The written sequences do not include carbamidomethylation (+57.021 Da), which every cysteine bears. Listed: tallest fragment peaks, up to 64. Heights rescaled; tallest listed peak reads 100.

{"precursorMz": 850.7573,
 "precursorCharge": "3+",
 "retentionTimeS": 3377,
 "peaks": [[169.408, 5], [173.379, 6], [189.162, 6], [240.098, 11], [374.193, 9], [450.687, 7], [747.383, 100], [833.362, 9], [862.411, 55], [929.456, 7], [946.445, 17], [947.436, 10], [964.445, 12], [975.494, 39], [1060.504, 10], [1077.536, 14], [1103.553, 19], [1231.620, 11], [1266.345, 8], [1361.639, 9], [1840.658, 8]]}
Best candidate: MNFEELSLLIEQQLDPSSMVAR
Match confidence: 90%
Could also be: -
Chemical formula: C110H180N28O37S2
Share of listed intensity explained: 77%
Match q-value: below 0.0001
Species: Ferrimicrobium acidiphilum
Measured neutral mass: 2549.250 Da
Peak identities: 374.193 -> y7^2+, 747.383 -> y7, 862.411 -> y8, 946.445 -> b8-H2O, 964.445 -> b8, 975.494 -> y9, 1060.504 -> b9-NH3, 1077.536 -> b9, 1103.553 -> y10, 1231.620 -> y11

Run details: Organism of origin: Ferrimicrobium acidiphilum DSM 19497. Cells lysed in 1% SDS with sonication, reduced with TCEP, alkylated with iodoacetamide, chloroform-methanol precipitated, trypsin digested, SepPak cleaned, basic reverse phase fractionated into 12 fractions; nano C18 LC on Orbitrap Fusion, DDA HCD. Recorded for this sample: strain: DSM 19497; material: cells. For digestion, trypsin was used. Instrument = Orbitrap Fusion; fragmentation = HCD.